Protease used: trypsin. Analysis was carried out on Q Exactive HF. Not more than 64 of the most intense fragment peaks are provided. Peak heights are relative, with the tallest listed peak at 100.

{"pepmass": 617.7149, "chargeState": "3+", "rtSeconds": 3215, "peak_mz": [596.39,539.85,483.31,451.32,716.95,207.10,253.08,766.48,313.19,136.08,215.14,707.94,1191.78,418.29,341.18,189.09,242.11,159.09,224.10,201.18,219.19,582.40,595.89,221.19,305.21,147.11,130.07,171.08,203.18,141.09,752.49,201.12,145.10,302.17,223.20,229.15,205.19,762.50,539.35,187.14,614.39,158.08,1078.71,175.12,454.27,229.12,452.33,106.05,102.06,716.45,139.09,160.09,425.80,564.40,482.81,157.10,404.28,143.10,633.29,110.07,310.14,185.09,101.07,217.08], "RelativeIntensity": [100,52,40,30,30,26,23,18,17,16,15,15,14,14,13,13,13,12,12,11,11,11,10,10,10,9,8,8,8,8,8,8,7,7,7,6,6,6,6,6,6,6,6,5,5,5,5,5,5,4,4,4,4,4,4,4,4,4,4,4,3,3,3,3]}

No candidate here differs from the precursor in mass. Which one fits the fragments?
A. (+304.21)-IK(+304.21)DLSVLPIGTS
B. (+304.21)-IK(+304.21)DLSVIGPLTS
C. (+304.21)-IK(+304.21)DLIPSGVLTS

Pick C, (+304.21)-IK(+304.21)DLIPSGVLTS.

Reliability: confident, 99%
Labelled peaks: 106.05 is y1, 157.10 is int. GV, 185.09 is int. PS, 187.14 is int. LT-CO, 189.09 is y2-H2O, 201.12 is int. DL-CO, 207.10 is y2, 215.14 is int. LT, 224.10 is int. PSG-H2O, 229.12 is int. DL, 242.11 is int. PSG, 302.17 is y3-H2O, 305.21 is tag ion, 418.29 is b1, 425.80 is b2++, 454.27 is int. PSGVL, 483.31 is b3++, 539.85 is b4++, 596.39 is b5++, 707.94 is b8-H2O++, 716.95 is b8++, 766.48 is b9++, 1078.71 is b4, 1191.78 is b5